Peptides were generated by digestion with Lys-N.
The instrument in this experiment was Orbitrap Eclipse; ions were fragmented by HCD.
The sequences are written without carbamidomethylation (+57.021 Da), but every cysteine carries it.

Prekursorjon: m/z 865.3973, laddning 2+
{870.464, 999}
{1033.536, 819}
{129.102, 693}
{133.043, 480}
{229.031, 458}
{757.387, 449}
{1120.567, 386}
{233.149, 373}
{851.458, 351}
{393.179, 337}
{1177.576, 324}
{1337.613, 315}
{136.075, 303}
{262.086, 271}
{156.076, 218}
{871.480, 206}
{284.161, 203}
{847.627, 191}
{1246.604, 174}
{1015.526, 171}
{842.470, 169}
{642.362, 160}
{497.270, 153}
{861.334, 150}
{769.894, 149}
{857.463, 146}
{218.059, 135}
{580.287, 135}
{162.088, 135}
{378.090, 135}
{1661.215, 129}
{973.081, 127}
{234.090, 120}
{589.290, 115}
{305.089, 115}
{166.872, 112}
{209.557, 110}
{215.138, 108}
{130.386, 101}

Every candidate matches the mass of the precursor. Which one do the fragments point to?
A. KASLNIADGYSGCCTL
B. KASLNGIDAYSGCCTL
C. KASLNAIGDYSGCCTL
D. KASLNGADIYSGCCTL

The answer is KASLNGADIYSGCCTL, option D.

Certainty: 0.99
Explained peaks: 133.043: Imm-C(cam); 136.075: Imm-Y; 215.138: y2-H2O; 218.059: internal GC; 233.149: y2; 234.090: internal CT-CO; 262.086: internal CT; 305.089: internal SGC; 378.090: internal GCC; 393.179: y3; 497.270: b5-NH3; 580.287: b12-H2O²⁺; 589.290: b12²⁺; 642.362: b7; 757.387: b8; 842.470: a9; 870.464: b9; 1015.526: b10-H2O; 1033.536: b10; 1120.567: b11; 1177.576: b12; 1337.613: b13